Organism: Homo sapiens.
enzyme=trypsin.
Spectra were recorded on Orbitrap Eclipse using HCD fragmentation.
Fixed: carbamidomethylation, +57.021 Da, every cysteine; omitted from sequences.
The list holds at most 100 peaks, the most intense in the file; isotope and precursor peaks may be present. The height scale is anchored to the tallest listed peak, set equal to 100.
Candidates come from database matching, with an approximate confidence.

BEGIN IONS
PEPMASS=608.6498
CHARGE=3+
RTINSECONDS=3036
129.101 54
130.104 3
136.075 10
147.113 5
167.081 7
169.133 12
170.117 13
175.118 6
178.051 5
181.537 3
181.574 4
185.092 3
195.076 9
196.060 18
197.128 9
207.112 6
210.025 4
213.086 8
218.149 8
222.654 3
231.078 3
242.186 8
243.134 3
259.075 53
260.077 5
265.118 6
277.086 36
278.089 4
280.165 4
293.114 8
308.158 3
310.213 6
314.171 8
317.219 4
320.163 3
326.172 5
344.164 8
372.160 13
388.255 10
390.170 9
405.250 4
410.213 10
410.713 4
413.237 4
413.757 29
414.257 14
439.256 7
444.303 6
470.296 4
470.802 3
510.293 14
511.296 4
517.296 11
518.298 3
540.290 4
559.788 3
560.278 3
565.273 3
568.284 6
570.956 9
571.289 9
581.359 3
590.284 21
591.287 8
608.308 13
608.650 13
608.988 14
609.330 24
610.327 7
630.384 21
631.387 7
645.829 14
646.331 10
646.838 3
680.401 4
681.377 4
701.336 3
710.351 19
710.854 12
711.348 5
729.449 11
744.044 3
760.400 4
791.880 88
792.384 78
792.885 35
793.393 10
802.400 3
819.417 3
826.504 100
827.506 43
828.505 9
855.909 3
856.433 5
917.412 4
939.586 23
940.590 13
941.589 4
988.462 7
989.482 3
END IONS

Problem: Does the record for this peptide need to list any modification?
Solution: None to report.

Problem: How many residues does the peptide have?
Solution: It has 15 residues.

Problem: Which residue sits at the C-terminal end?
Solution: R = arginine.

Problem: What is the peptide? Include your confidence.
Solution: LKYEATIADMEDRLR (prob. 99%)

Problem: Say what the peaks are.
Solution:
175.118 → y1
444.303 → y3
222.654 → y3^2
280.165 → y4^2
819.417 → y6
410.213 → y6^2
559.788 → y9^2
645.829 → y11^2
710.351 → y12^2
791.880 → y13^2
570.956 → y14^3
242.186 → b2
405.250 → b3
802.400 → y6-NH3
917.412 → y7-NH3
988.462 → y8-NH3
701.336 → y12-H2O^2
560.278 → b10-NH3^2
608.650 → precursor^3
136.075 → Imm-Y
410.713 → y6^2 M+1
571.289 → y14^3 M+1
608.988 → precursor^3 M+1
646.331 → y11^2 M+1
646.838 → y11^2 M+2
710.854 → y12^2 M+1
792.384 → y13^2 M+1
792.885 → y13^2 M+2
793.393 → y13^2 M+3